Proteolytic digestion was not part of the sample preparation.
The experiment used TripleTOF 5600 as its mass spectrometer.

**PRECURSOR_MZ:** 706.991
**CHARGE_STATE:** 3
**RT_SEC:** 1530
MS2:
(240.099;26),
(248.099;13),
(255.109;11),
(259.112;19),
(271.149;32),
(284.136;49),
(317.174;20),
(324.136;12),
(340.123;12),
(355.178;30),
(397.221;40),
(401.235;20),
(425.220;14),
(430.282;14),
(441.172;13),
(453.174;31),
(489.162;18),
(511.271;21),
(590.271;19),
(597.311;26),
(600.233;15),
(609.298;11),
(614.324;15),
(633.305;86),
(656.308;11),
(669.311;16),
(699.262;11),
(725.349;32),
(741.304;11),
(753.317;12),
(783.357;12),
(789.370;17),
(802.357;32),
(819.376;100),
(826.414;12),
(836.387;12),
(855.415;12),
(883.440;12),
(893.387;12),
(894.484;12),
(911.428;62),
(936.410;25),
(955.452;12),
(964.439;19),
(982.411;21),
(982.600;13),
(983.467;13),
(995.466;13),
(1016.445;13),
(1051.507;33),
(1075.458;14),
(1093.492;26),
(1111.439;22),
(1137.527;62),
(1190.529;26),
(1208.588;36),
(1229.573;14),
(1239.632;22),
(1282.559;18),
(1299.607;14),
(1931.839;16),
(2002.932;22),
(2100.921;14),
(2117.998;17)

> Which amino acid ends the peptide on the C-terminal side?
Q, glutamine.

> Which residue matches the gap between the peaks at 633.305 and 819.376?
Measured gap 186.071 versus residue mass 186.079: a match to tryptophan (W).

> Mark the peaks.
y5 633.305
y6 819.376
y7 982.411
y8 1111.439
b3 355.178
b5 597.311
b6 725.349
b8 911.428
b10 1137.527
b15(2+) 936.410
y6-17 802.357
y7-18 964.439
y8-18 1093.492
y9-18 1190.529
y12-17(2+) 753.317
b7-18 836.387
b8-18 893.387
b11-18 1282.559
a8 883.440
RN internal 271.149
PW internal 284.136
PWI internal 397.221

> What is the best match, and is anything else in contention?
APWIEQEGPEYWDRNTQ (very high, 99%)